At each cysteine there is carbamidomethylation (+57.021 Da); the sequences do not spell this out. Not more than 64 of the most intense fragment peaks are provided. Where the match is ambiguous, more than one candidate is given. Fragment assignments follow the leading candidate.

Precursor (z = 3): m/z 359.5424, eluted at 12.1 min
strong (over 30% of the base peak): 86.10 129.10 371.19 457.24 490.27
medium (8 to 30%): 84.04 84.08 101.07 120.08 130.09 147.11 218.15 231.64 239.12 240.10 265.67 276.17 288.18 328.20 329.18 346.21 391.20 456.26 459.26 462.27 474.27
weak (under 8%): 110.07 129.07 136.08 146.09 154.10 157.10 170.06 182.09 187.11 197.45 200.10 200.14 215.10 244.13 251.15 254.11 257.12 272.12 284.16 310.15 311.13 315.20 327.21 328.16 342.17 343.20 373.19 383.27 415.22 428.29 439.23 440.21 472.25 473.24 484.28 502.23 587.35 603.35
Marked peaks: 84.04 -> imm. Q-17, 84.08 -> imm. K-17, 86.10 -> imm. L/I, 101.07 -> imm. Q, 120.08 -> imm. F, 129.10 -> y1-18, 130.09 -> y1-17, 147.11 -> y1, 187.11 -> internal-DV-28, 200.10 -> internal-QA, 200.14 -> y2-18, 215.10 -> internal-DV, 218.15 -> y2, 244.13 -> internal-KD, 257.12 -> internal-QQ, 276.17 -> b2, 328.16 -> internal-QQA, 328.20 -> y3-18, 329.18 -> y3-17, 343.20 -> internal-KDV, 346.21 -> y3, 373.19 -> b3-18, 391.20 -> b3, 456.26 -> y4-18, 457.24 -> y4-17, 462.27 -> a4, 472.25 -> b4-18, 473.24 -> b4-17, 474.27 -> y4, 490.27 -> b4, 587.35 -> y5, 603.35 -> b5
Peptide: FKDVIQQAK (confidence 99%)
Cleavages seen: 7 of 8 | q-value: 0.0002 | Order taken from the database: F1-K2

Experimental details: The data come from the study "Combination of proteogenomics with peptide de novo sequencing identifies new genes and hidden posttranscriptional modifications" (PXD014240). The sample is from Sordaria macrospora. Experimental condition: strain: R19027 (wild type); genotype: wild type; genome: PRJNA391581; material: mycelium; time: 7 days; medium: BMM liquid medium; method: trypsin digestion, pH 8. The proteins had been digested by trypsin.